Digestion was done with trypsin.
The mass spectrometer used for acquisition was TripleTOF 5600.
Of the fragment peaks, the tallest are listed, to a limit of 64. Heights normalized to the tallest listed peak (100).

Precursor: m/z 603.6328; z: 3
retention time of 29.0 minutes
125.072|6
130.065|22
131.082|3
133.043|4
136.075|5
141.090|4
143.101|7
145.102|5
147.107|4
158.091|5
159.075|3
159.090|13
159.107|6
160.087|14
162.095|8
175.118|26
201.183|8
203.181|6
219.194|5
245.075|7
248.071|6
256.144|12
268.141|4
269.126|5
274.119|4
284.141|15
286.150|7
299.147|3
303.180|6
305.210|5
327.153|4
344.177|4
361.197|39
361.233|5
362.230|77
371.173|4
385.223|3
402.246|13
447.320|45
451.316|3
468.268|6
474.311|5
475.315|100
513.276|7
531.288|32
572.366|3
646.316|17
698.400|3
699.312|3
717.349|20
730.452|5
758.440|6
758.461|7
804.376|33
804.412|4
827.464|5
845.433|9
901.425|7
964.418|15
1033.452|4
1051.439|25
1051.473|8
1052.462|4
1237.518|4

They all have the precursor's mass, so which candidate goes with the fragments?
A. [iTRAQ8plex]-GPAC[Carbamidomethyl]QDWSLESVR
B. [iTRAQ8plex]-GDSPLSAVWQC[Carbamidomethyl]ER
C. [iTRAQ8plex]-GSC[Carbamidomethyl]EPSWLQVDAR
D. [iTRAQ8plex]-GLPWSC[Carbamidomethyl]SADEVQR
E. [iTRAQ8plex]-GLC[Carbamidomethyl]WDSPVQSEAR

D; [iTRAQ8plex]-GLPWSC[Carbamidomethyl]SADEVQR. How many b and y ions does each candidate match? 2 for A, 2 for B, 2 for C, 14 for D and 3 for E.

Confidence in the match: 99%
Explained peaks: 175.118 is y1, 303.180 is y2, 402.246 is y3, 531.288 is y4, 646.316 is y5, 717.349 is y6, 804.376 is y7, 964.418 is y8, 1051.439 is y9, 1237.518 is y10, 362.230 is b1, 475.315 is b2, 572.366 is b3, 758.440 is b4, 158.091 is y1-17, 286.150 is y2-17, 385.223 is y3-17, 513.276 is y4-18, 1033.452 is y9-18, 827.464 is b5-18, 447.320 is a2, 730.452 is a4, 131.082 is SA-28 internal, 159.075 is SA internal, 245.075 is DE internal, 248.071 is SC[Carbamidomethyl] internal, 274.119 is WS internal, 133.043 is C(cam) immonium, 159.090 is W immonium, 305.210 is whole tag